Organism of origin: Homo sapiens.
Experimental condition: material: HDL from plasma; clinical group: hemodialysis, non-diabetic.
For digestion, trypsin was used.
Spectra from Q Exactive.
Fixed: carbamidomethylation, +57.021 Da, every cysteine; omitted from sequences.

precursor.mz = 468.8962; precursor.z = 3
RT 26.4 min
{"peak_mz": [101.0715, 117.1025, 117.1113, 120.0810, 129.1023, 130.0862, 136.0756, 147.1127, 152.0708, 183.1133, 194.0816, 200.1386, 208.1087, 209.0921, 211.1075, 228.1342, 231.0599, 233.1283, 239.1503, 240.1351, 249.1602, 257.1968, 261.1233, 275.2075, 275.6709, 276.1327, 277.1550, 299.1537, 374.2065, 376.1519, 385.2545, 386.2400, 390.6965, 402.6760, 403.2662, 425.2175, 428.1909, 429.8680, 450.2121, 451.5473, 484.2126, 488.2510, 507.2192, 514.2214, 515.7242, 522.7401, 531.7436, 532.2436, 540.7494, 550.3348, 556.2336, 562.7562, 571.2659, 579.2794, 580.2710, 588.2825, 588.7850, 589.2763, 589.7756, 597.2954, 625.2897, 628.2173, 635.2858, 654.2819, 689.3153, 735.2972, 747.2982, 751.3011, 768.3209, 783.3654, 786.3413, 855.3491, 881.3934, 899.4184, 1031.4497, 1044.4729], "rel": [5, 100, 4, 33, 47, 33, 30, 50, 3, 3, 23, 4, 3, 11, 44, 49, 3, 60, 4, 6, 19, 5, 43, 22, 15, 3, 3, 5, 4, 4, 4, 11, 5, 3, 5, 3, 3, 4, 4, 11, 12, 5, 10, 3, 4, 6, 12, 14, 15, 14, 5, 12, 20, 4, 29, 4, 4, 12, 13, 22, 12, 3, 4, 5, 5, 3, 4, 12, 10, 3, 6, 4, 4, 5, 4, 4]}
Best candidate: VQPYLDDFQKK with an aluminium ion in place of three protons (+23.958 Da); the site is not settled
Chance of being right: 90%
Other possibilities: none close
Protein match: Apolipoprotein A-I (APOA1, P02647)
Position in protein: 121-131
Species: Homo sapiens
Annotation: int PY-CO at 233.1283, y1 at 147.1127, b2 at 228.1342, y1-H2O at 129.1023, b2-NH3 at 211.1075, int PY at 261.1233, Imm-F at 120.0810, y1-NH3 at 130.0862, Imm-Y at 136.0756, y9-H2O++ at 580.2710, y2 at 275.2075, int YL-CO at 249.1602, y8++ at 540.7494, y4++ at 275.6709, y4 at 550.3348, y8-H2O++ isotope at 532.2436, y9++ isotope at 589.7756, y9++ at 589.2763, y8-H2O++ at 531.7436, y3-NH3 at 386.2400, y6-H2O at 786.3413, y3 at 403.2662, Imm-Q at 101.0715, y5 at 689.3153, y2-H2O at 257.1968, y7-H2O at 899.4184, b4 at 488.2510, y7-H2O++ at 450.2121, b7 at 855.3491, a2 at 200.1386, y3-H2O at 385.2545, int PYL at 374.2065, int FQ at 276.1327, y6++ at 402.6760, int PYLDD(+23.96) at 628.2173, int YL at 277.1550